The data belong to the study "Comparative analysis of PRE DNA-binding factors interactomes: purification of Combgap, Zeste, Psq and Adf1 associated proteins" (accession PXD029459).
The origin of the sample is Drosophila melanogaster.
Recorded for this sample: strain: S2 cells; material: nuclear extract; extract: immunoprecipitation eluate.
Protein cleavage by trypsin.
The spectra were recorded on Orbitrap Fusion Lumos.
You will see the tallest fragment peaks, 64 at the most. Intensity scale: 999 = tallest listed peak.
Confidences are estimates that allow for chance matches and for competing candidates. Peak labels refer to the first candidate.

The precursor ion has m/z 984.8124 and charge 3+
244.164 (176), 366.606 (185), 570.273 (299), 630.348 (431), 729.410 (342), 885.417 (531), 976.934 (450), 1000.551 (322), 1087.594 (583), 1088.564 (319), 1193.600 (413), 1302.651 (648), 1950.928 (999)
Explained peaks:
mz,ion
244.164,y2 +PK
630.348,y6
729.410,y7 +V
1000.551,y10 +SAI
1087.594,y11 +S
570.273,b9
Top candidate: GGAGAGAGASSGSGSIADFTASQSSAIVSGLEPK
Posterior probability: 60%
Other candidates: -
Measured neutral mass: 2951.415 Da